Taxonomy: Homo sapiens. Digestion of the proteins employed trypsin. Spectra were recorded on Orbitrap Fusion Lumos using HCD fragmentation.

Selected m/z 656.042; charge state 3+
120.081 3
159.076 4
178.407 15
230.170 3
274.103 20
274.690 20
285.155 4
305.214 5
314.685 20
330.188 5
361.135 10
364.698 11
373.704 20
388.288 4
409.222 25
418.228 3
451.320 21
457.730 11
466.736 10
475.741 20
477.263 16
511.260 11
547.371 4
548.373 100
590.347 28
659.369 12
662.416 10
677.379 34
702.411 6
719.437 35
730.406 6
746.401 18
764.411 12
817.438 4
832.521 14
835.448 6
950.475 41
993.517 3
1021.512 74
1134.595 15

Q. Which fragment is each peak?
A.
159.076: int SA
274.103: int SAD
274.690: y(2)^2+
285.155: int LGN
305.214: whole tag
361.135: int SSAD
451.320: y(1)
477.263: b(2)
548.373: y(2)
590.347: b(3)
659.369: b(4)-H2O
662.416: y(3)
677.379: b(4)
702.411: y(4)-NH3
719.437: y(4)
746.401: b(5)-H2O
764.411: b(5)
817.438: b(6)-H2O
832.521: y(5)
835.448: b(6)
950.475: b(7)
993.517: a(8)
1021.512: b(8)
1134.595: b(9)

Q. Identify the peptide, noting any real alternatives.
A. (tmtpro)-GDLSSADAILGNPK(tmtpro), 99%

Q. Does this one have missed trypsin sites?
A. No.

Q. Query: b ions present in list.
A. b2, b3, b4, b5, b6, b7, b8 and b9.